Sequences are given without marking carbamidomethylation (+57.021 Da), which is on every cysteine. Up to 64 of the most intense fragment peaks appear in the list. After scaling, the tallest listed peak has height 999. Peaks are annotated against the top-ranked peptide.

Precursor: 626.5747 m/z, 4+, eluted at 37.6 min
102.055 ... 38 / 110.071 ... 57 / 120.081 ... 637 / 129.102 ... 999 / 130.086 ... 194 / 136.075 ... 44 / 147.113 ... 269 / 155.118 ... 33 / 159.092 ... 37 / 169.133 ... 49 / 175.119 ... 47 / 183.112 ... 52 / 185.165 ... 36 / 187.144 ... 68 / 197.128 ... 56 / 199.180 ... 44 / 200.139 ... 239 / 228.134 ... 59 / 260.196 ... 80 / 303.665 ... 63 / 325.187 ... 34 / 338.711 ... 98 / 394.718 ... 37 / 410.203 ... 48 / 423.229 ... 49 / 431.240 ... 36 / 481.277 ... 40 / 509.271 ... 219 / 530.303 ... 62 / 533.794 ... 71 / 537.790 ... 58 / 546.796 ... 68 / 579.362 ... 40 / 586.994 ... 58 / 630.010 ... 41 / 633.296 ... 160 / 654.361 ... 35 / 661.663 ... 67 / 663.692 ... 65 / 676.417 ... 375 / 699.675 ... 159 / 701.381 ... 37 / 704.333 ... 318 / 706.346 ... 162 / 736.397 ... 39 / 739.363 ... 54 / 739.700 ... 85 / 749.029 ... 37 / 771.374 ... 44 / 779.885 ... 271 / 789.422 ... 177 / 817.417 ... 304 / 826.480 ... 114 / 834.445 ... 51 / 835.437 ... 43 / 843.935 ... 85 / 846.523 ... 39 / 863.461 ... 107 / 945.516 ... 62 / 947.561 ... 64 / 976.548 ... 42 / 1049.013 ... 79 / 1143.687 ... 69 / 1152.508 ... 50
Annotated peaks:
147.113 y1 +K
260.196 y2 +L
533.794 y8 2+
706.346 y11 2+ +SEE
779.885 y12 2+ +F
843.935 y13 2+ +K
633.296 b5
704.333 b6 +A
817.417 b7 +I
945.516 b8 +K
546.796 b9 2+ +F
661.663 b16 3+
1049.013 b17 2+ +N
699.675 b17 3+
129.102 y1-H2O
130.086 y1-NH3
771.374 y12-NH3 2+
537.790 b9-H2O 2+
789.422 a7
102.055 imm(E)
120.081 imm(F)
Best candidate: AFREEAIKFSEEQRFNNFLK [99%]
Precursor error: +1.7 ppm
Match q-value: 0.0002
Protein match: X-ray repair cross-complementing protein 5 (XRCC5, P13010)
Protein positions: 641-660
Organism: Homo sapiens
Precursor neutral mass: 2502.270 Da
Order not shown by the fragments: A1-E5, S10-E12, Q13-N16

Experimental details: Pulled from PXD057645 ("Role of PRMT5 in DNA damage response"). Organism: Homo sapiens. Protease: trypsin. Peptides were fragmented with HCD and the spectra were recorded on Orbitrap Exploris 240.